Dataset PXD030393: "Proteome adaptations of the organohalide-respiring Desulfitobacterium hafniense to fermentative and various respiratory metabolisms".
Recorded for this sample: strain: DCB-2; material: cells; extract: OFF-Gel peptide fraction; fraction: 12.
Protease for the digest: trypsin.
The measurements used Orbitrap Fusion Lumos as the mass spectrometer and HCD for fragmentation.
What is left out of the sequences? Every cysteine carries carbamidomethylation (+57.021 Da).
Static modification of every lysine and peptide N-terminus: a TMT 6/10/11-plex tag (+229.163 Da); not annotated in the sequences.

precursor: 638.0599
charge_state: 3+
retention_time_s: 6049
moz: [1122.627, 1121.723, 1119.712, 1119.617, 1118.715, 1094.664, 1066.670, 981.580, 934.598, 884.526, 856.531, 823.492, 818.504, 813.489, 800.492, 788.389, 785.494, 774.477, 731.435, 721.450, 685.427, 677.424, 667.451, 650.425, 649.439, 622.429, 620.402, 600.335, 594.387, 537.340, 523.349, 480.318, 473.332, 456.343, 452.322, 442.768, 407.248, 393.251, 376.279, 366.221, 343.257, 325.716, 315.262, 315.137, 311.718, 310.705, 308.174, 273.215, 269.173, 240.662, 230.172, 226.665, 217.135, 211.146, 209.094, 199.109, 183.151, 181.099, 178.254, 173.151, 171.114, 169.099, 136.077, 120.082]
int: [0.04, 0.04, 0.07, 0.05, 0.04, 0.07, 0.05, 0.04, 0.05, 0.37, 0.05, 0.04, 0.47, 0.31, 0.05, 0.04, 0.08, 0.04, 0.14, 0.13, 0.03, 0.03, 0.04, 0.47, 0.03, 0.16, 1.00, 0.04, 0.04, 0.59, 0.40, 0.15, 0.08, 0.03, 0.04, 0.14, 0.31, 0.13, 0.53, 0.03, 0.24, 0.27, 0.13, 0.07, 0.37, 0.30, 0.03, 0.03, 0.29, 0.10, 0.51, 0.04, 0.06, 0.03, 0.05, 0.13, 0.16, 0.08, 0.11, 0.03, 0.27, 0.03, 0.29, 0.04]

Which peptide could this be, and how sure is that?
LHGIYAPIPTPFK
Reliability: confident

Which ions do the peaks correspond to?
Imm-F (120.082); Imm-Y (136.077); internal-AP (169.099); internal-GI (171.114); internal-PT-H2O (181.099); internal-PI-CO (183.151); internal-PT (199.109); internal-PI (211.146); whole tag (230.172); b2²⁺ (240.662); b3²⁺ (269.173); internal-HGI (308.174); y3²⁺ (310.705); a1 (315.262); b4²⁺ (325.716); b1 (343.257); y1 (376.279); b5²⁺ (407.248); b6²⁺ (442.768); a2 (452.322); b2 (480.318); y2 (523.349); b3 (537.340); y3 (620.402); a4 (622.429); b4 (650.425); y4 (721.450); a5 (785.494); y5-H2O (800.492); b5 (813.489); y5 (818.504); a6 (856.531); b6 (884.526); b7 (981.580); a8 (1066.670); b8 (1094.664)

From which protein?
Dihydrodipicolinate synthetase (Dhaf_1978, B8FRA3), residues 4 to 16.

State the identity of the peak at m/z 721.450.
m/z 721.450 is assigned as y4, that is, the last 4 residues (TPFK), charge 1+.

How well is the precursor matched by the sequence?
A theoretical m/z of 638.0535 puts the error at +10.0 ppm.

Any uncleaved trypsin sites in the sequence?
Missed cleavages: none.